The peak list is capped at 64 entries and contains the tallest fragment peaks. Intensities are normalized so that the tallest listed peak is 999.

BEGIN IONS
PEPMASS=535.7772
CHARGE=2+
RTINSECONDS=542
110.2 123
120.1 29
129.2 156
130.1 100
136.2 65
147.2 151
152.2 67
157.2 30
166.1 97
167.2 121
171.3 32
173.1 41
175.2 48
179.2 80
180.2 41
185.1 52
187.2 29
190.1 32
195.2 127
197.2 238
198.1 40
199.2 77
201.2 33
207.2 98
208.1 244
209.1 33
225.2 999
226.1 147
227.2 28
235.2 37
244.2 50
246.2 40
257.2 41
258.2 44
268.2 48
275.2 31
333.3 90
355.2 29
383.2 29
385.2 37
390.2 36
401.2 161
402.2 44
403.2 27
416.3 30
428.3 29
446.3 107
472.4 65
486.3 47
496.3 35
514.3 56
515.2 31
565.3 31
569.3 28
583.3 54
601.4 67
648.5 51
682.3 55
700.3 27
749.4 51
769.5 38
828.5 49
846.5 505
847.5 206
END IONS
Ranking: {"SHPTSDLSVK": 0.99}
Monoisotopic mass: 1069.5404 Da; Mass error: -0.5 ppm; Intensity explained: 55%; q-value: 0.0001; Protein match: Serine protease K12H4.7 (LOC411889, A0A7M7GKS8); Taxon: Apis mellifera; Observed mass: 1069.540 Da; Stretches of unproven order: S1-H2, S5-D6
Assigned peaks: {"147.2": "y1", "246.2": "y2", "333.3": "y3", "446.3": "y4", "648.5": "y6", "749.4": "y7", "846.5": "y8", "225.2": "b2", "129.2": "y1-18", "428.3": "y4-18", "828.5": "y8-18", "207.2": "b2-18", "208.1": "b2-17", "197.2": "a2", "110.2": "imm. H", "847.5": "y8+i"}

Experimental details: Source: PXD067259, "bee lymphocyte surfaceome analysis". The specimen is from Apis mellifera. The sample: material: hemocytes; extract: cell-surface tryptic shaving peptides. Enzyme used for proteolysis: trypsin. Precursors were fragmented using HCD; instrument: Orbitrap Exploris 240. Expect fragment mass errors of up to 0.5 m/z.